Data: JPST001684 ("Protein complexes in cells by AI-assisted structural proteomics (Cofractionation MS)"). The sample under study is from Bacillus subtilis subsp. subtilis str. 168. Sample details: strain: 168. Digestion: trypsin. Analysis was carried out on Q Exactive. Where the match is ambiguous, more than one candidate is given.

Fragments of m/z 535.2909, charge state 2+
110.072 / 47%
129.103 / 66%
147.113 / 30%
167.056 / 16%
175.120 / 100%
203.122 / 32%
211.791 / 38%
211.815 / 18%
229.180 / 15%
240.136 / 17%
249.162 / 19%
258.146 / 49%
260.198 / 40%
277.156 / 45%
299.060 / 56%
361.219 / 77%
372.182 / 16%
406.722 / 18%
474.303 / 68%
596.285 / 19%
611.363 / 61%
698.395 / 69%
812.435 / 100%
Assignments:
175.120,y1
361.219,y3
474.303,y4
611.363,y5
698.395,y6
812.435,y7
406.722,y7^2
258.146,b3
372.182,b4
596.285,b6
240.136,b3-18
110.072,immonium H
Peptide candidates:
#1 SGLNSHISVR | very high, 99%
PTMs: none | Theoretical neutral mass: 1068.5676 Da | Explained intensity: 63% | Bonds covered: 6 of 9 | Order taken from the database: S1-L3, S8-V9